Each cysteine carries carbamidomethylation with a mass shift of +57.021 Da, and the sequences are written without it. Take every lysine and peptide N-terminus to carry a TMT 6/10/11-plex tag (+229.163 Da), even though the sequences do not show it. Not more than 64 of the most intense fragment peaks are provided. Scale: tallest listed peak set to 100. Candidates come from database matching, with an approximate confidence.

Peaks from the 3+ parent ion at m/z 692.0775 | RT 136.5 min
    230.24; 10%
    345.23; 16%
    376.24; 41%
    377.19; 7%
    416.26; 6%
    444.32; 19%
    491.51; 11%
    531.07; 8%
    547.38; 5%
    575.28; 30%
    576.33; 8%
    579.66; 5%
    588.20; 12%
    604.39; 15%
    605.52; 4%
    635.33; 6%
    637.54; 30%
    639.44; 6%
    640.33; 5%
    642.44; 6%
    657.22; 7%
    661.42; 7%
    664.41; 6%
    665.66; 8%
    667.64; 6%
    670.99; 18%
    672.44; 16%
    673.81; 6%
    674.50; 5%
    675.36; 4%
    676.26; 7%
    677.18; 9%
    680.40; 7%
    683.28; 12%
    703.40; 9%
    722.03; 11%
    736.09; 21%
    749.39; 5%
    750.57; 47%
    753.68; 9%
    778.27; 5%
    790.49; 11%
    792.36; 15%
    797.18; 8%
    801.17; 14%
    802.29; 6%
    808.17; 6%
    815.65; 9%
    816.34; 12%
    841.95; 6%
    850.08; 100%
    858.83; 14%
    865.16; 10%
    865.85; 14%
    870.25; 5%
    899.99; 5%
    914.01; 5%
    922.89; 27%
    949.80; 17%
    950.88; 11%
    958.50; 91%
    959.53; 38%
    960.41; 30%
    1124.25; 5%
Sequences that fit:
1. DVMPEVNKVLDK	0.99
Molecular formula: C84[13C]12H163N18[15N]3O26S
Calculated mass: 2073.2112 Da
Bond coverage: 11 of 11
Protein: Glucose-6-phosphate isomerase (GPI, P06744)
Interpreted peaks:
  345.23 b1
  376.24 y1
  377.19 y1 13C
  416.26 a2
  444.32 b2
  531.07 y5(2+)
  547.38 a3
  575.28 b3
  576.33 b3 13C
  588.20 y6(2+)
  604.39 y3
  605.52 y3 13C
  637.54 y7(2+)
  672.44 b4
  703.40 y4
  736.09 b9(2+)
  750.57 y9(2+)
  792.36 b10(2+)
  816.34 y10(2+)
  850.08 b11(2+)
  865.85 y11(2+)

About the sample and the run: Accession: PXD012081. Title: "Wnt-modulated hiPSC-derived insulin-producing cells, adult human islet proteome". Sample organism: Homo sapiens. Recorded for this sample: run type: fraction series; material: hiPSC-derived pancreatic endocrine cells and adult pancreatic islets (mixed in TMT pool); extract: basic pH reversed-phase peptide fraction. Protein digestion was performed with trypsin. Tandem mass spectra were obtained on Orbitrap Fusion by means of CID fragmentation. Expect fragment mass errors of up to 0.5 m/z.